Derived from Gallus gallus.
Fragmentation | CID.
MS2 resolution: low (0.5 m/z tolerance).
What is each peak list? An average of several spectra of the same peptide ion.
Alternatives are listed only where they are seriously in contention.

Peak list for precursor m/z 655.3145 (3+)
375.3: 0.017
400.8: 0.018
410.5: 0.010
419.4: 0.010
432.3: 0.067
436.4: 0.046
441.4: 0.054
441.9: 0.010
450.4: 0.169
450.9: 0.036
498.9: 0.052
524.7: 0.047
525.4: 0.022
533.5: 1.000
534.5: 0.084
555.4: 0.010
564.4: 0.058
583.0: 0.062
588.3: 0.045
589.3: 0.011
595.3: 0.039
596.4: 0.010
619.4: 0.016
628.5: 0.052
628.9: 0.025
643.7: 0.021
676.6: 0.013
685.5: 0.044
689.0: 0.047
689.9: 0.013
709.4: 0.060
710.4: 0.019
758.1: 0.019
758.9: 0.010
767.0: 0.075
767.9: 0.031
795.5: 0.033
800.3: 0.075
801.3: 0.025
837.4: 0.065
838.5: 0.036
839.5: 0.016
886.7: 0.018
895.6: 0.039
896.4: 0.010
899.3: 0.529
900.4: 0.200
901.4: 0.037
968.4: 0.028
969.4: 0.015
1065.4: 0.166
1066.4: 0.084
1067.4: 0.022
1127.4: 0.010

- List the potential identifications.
  SERGSAPDVPMQNYGSLR (0.99)

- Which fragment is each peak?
    533.5 y9 2+
  899.3 b9
  900.4 b9 iso1
  450.4 b9 2+
  1065.4 y9
  1066.4 y9 iso1
  767.0 b14 2+
  800.3 b8
  432.3 y4
  837.4 y7
  583.0 y10 2+
  709.4 y6
  564.4 b11 2+
  628.5 b12 2+
  498.9 b10 2+
  689.0 y12 2+
  588.3 b6
  895.6 b17 2+
  595.3 y5
  838.5 y7 iso1
  795.5 b15 2+
  968.4 y8
  801.3 b8 iso1
  710.4 y6 iso1
  969.4 y8 iso1
  589.3 b6 iso1
  596.4 y5 iso1

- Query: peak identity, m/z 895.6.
  Ion: b17 2+. m/z: 895.6. Corresponds to the first 17 residues (SERGSAPDVPMQNYGSL), charge 2+.

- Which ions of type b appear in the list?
  b6, b8, b9, b10, b11, b12, b14, b15 and b17.

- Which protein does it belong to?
  Vitellogenin-2 (VTG2, P02845), residues 269 to 286.

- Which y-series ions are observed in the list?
  y4, y5, y6, y7, y8, y9, y10 and y12.